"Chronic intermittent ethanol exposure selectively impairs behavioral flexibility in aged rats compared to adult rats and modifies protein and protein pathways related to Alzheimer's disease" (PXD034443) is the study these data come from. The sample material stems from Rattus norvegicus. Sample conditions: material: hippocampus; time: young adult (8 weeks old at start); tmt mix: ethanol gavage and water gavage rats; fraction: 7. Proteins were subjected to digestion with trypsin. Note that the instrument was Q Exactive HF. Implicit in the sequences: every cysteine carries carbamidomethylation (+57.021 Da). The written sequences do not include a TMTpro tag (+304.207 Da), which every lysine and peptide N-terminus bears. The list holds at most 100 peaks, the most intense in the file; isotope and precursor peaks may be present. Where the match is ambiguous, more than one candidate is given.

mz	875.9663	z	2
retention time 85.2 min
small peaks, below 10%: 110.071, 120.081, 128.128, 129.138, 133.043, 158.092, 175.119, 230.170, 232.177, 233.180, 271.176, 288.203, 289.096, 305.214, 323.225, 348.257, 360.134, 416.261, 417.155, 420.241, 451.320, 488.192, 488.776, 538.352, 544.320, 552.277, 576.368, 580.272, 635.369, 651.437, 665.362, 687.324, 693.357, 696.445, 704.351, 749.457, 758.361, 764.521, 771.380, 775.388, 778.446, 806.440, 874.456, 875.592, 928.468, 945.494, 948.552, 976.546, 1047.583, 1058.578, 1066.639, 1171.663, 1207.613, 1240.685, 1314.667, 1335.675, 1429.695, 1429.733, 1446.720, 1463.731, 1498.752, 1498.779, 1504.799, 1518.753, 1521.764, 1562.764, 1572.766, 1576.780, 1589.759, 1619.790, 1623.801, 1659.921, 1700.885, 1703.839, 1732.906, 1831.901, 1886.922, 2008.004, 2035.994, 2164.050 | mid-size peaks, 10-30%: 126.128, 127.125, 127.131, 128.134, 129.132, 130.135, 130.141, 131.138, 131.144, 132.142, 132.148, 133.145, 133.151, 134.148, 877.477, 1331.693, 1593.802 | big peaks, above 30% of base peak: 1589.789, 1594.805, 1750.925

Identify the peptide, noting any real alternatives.
DCILAVACQQLR (0.99)

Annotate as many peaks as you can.
y1 175.119, y2 288.203, y3 416.261, y4 544.320, y5 704.351, y6 775.388, y8 945.494, y9 1058.578, y10 1171.663, y11 1331.693, b1 420.241, b2 580.272, b3 693.357, b4 806.440, b6 976.546, b7 1047.583, b8 1207.613, b9 1335.675, b10 1463.731, y1-NH3 158.092, y2-NH3 271.176, y5-NH3 687.324, y6-NH3 758.361, y8-NH3 928.468, y11-NH3 1314.667, a2 552.277, a3 665.362, a4 778.446, a6 948.552, precursor 1750.925, internal ACQ 360.134, internal CQQ 417.155, internal ACQQ 488.192, immonium C(cam) 133.043, whole tag 305.214, reporter ion 126.128, reporter ion 127.125, reporter ion 127.131, reporter ion 128.128, reporter ion 128.134, reporter ion 129.132, reporter ion 129.138, reporter ion 130.135, reporter ion 130.141, reporter ion 131.138, reporter ion 131.144, reporter ion 132.142, reporter ion 132.148, reporter ion 133.145, reporter ion 133.151, reporter ion 134.148

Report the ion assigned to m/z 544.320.
m/z 544.320 is assigned as y4, that is, the last 4 residues (QQLR), charge 1+.

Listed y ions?
y1, y2, y3, y4, y5, y6, y8, y9, y10 and y11.

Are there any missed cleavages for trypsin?
Missed cleavages: none.